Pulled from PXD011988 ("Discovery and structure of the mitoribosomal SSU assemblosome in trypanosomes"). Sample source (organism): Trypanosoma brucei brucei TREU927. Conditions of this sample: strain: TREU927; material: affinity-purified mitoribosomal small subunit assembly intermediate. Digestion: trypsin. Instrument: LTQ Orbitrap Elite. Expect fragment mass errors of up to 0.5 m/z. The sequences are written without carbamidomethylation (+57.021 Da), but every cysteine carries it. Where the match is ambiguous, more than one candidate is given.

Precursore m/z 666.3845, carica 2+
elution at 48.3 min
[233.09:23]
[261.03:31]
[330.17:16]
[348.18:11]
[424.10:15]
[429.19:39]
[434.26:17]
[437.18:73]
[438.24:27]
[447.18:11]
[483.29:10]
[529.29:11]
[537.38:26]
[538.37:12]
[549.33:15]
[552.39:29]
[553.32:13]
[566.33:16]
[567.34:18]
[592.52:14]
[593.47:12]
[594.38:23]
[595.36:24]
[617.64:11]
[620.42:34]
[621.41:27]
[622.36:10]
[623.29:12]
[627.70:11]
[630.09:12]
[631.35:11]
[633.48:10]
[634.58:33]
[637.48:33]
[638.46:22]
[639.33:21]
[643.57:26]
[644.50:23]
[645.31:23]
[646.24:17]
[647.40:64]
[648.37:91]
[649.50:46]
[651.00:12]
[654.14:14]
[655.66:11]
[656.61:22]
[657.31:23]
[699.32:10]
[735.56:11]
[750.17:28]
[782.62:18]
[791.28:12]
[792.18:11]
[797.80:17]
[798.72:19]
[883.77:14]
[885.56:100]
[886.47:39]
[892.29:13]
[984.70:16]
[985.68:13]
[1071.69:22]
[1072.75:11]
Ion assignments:
| m/z | ion |
|---|---|
| 434.26 | y_4 |
| 885.56 | y_8 |
| 984.70 | y_9 +V |
| 1071.69 | y_10 +S |
| 261.03 | b_2 +M[+15.9949]L |
| 348.18 | b_3 +S |
| 447.18 | b_4 +V |
| 330.17 | b_3-H2O |
| 429.19 | b_4-H2O |
| 233.09 | a_2 |
| 657.31 | prec-H2O^2 |
| 886.47 | y_8+i |
| 1072.75 | y_10+i |
First choice: M[+15.9949]LSVPQLLTVSK (good, 90%)
Mods: oxidation on M1
Monoisotopic mass: 1330.7530 Da
Protein: RNA editing associated helicase 2 (REH2, Q581T1)
Protein positions: 1900-1911
Observed mass: 1330.754 Da
Stretches of unproven order: M1-L2, P5-L8, T9-K12